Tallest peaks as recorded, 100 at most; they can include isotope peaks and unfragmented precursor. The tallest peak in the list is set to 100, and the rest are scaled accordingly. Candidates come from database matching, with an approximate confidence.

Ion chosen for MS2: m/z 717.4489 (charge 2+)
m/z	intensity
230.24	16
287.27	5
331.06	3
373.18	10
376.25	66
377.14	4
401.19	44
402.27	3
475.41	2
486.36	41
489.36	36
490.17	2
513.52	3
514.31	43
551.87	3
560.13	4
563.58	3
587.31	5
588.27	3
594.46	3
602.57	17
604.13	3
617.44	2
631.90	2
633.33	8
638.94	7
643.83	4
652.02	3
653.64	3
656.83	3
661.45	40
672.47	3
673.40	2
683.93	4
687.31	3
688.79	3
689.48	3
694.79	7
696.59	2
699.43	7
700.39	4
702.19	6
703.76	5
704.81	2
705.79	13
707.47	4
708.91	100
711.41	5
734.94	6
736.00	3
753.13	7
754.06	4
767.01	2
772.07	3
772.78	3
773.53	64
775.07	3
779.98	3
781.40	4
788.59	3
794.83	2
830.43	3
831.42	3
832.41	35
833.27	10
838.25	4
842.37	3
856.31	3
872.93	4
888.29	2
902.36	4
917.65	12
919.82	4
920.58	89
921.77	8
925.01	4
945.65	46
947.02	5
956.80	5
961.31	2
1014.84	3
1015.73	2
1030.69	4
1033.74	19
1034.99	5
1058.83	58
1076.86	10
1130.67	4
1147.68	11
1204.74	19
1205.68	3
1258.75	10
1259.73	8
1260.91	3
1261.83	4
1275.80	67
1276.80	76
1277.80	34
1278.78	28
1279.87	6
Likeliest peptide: [+229.1629]-GNIFGNLLK[+229.1629]
Probability correct: 99%
Precursor error: +1.7 ppm
Intensity explained: 55%
Bonds covered: 7 of 8
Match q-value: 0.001
Protein match: ADP-ribosylation factor 3 (ARF3, P61204)
Location: 2-10
Taxon: Homo sapiens
Measured neutral mass: 1432.883 Da
Residues whose order the peaks leave open: G5-N6
What each peak is: 708.91 -> precursor-H2O²⁺, 920.58 -> y6, 376.25 -> y1, 773.53 -> y5, 945.65 -> b7, 401.19 -> b2, 514.31 -> b3, 486.36 -> a3, 661.45 -> b4, 489.36 -> y2, 832.41 -> b6, 1033.74 -> y7, 602.57 -> y3, 1147.68 -> y8, 373.18 -> a2, 833.27 -> b6 iso1, 633.33 -> a4, 921.77 -> y6 iso1, 699.43 -> y4-NH3, 287.27 -> b1, 1130.67 -> y8-NH3, 377.14 -> y1 iso1, 402.27 -> b2 iso1, 490.17 -> y2 iso1

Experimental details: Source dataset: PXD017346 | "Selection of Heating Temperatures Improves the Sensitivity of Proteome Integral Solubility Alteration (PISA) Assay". Organism(s): Homo sapiens. Sample conditions: material: cell line lysate. The peptides come from proteins digested with trypsin. Tandem mass spectra were obtained on Orbitrap Fusion by means of CID fragmentation. Low-resolution MS/MS; allow 0.5 m/z on fragment masses.